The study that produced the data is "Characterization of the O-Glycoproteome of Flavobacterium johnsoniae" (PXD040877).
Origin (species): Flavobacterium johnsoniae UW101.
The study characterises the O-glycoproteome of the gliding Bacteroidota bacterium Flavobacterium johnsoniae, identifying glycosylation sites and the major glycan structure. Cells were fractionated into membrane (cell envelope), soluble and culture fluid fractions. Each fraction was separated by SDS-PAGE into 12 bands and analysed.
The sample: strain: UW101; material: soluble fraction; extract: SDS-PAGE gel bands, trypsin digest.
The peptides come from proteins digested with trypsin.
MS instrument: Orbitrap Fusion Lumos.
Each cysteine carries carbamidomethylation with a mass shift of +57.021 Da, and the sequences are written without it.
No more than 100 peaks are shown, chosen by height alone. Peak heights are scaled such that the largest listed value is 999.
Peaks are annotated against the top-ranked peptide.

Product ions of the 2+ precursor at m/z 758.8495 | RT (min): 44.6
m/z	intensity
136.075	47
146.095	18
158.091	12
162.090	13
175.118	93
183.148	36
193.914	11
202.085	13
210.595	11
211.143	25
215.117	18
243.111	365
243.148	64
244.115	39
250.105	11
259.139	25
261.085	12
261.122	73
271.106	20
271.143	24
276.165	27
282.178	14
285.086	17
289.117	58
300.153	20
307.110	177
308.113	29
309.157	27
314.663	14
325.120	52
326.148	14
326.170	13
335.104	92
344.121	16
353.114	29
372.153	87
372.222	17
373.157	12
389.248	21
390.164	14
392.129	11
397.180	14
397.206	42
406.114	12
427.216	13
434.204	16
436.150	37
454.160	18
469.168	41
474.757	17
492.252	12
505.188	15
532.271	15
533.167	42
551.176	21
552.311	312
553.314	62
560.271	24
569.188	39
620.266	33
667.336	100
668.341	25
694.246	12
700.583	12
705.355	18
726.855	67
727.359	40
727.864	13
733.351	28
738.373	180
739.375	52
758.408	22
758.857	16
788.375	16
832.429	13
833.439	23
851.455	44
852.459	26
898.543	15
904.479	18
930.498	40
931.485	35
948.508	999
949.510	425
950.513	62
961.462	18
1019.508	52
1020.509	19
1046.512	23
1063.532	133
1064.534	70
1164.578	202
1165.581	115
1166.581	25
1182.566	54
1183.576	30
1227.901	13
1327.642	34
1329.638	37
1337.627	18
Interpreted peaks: y1 = 175.118; y2 = 276.165; y3 = 389.248; y4 = 552.311; y5 = 667.336; y6 = 738.373; y7 = 851.455; y8 = 948.508; y8++ = 474.757; y9 = 1063.532; y9++ = 532.271; y10 = 1164.578; y11 = 1327.642; b2 = 353.114; b3 = 454.160; b4 = 569.188; y1-NH3 = 158.091; y2-NH3 = 259.139; y3-NH3 = 372.222; y7-H2O = 833.439; y8-H2O = 930.498; y8-NH3 = 931.485; y9-NH3 = 1046.512; b2-CH4SO = 289.117; b2-H2O = 335.104; b3-CH4SO = 390.164; b3-H2O = 436.150; b4-CH4SO = 505.188; b4-H2O = 551.176; a2 = 325.120; int(PI-CO) = 183.148; int(PI) = 211.143; int(PIA) = 282.178; int(IAD) = 300.153; int(DPI) = 326.170; int(DPIA) = 397.206; int(TDPI) = 427.216; int(PIADY) = 560.271; imm Y = 136.075; y4 isotope = 553.314; y5 isotope = 668.341; y6 isotope = 739.375; y7 isotope = 852.459; y8 isotope = 949.510; y8 2nd isotope = 950.513; y9 isotope = 1064.534; y10 isotope = 1165.581; y10 2nd isotope = 1166.581
Match: (ac)-M(ox)YTDPIADYLTR
Confidence: near certain
Other contenders: none close
Modified residues: acetylation on the N-terminus and oxidation on M1; Calculated monoisotopic mass: 1515.6915 Da; Share of listed intensity explained: 68%; Cleavages seen: 11 of 11; Protein match: Small ribosomal subunit protein uS8 (rpsH, A5FN07); Organism: Flavobacterium johnsoniae; Precursor neutral mass: 1515.684 Da; Residues the ladder does not order: none